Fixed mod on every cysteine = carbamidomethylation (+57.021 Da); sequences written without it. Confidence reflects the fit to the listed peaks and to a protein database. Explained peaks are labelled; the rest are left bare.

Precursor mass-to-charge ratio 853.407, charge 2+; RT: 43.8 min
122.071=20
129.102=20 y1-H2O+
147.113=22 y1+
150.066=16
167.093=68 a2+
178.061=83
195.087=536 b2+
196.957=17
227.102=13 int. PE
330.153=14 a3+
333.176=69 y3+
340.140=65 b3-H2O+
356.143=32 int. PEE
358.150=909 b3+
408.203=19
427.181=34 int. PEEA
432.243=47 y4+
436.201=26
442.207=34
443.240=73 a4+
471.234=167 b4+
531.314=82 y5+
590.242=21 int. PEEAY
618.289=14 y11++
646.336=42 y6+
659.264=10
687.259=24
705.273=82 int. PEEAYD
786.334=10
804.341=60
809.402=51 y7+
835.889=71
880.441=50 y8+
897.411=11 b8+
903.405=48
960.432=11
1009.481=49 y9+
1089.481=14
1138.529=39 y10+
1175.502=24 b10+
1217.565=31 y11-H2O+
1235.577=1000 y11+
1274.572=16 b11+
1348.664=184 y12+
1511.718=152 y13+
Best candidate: GHYLPEEAYDVVGEK
Probability: 0.99
Modified residues: none
Chemical formula: C77H112N18O26
Theoretical neutral mass: 1704.7995 Da
Backbone bonds with an ion: 12 of 14
Source protein: AB hydrolase-1 domain-containing protein (SMACR_03595, A0A8S8ZZ64)
Protein's organism: Sordaria macrospora
Precursor neutral mass: 1704.799 Da

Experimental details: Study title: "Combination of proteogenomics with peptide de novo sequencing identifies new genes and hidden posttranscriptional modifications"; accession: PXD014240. Taxon: Sordaria macrospora. Sample details: strain: R19027 (wild type); genotype: wild type; genome: PRJNA391581; material: mycelium; time: 7 days; medium: BMM liquid medium; method: trypsin digestion, pH 8. The peptides result from digestion with trypsin.